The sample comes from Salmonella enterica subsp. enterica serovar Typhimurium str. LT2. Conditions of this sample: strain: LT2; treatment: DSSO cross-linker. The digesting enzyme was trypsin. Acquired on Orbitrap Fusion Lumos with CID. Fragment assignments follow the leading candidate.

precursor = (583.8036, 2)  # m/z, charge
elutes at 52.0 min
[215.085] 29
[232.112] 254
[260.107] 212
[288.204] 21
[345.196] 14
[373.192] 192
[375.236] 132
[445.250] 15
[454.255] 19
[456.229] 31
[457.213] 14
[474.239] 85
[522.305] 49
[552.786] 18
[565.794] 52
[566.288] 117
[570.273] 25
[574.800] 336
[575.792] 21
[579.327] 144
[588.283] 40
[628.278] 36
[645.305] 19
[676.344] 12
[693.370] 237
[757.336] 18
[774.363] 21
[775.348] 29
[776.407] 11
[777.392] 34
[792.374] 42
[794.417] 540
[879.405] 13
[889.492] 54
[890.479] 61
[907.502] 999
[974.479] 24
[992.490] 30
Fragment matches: 288.204 y(2), 375.236 y(3), 522.305 y(4), 579.327 y(5), 693.370 y(6), 794.417 y(7), 907.502 y(8), 454.255 y(8)++, 260.107 b(2), 373.192 b(3), 474.239 b(4), 588.283 b(5), 645.305 b(6), 792.374 b(7), 879.405 b(8), 992.490 b(9), 676.344 y(6)-NH3, 776.407 y(7)-H2O, 777.392 y(7)-NH3, 889.492 y(8)-H2O, 890.479 y(8)-NH3, 445.250 y(8)-H2O++, 456.229 b(4)-H2O, 570.273 b(5)-H2O, 628.278 b(6)-NH3, 774.363 b(7)-H2O, 775.348 b(7)-NH3, 974.479 b(9)-H2O, 232.112 a(2), 345.196 a(3), 574.800 precursor-H2O++
Interpretation: C[Carbamidomethyl]VLTNGFSIR - 0.99
PTMs: carbamidomethylation on C1
Error: +1.1 ppm
Explained intensity: 93%
Bond coverage: 8 of 9
Measured neutral mass: 1165.593 Da
Order not fixed by the main ion series: C1-V2